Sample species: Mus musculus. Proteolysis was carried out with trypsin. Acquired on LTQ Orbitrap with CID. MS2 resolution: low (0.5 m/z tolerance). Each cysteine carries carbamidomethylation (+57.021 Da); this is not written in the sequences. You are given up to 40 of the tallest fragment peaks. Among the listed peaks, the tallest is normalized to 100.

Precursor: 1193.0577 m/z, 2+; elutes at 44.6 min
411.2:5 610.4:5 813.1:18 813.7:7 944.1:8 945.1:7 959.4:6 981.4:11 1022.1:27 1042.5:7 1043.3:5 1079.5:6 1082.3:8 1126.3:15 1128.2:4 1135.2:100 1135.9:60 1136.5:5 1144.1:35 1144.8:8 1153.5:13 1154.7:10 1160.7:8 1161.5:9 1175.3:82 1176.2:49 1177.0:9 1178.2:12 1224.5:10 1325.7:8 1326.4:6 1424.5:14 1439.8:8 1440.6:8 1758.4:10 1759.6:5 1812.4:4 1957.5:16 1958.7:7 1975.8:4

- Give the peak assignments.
  411.2  y3
610.4  y5
981.4  y9
1082.3  y10
1153.5  y11
1224.5  y12
1325.7  y13
1424.5  y14
1022.1  y20++
1079.5  y21++
1161.5  b11
1136.5  y11-NH3
1042.5  b10-H2O
1144.1  precursor-H3PO4++

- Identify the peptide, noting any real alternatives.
  QVDTEEAGMVTAATASNVKAS[Phospho]PK
Assignment confidence: strong, 90%
Next best: QVDTEEAGMVTAATAS[Phospho]NVKASPK - very weak, 5%
The site of the modification is ambiguous.

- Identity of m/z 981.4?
  The signal at m/z 981.4 corresponds to y9, namely the last 9 residues (ASNVKASPK), charge 1+.

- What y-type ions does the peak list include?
  y3, y5, y9, y10, y11, y12, y13, y14, y20 and y21.

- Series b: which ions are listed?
  b11.

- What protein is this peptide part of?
  PC4 and SFRS1-interacting protein (Psip1, Q99JF8), residues 156 to 178.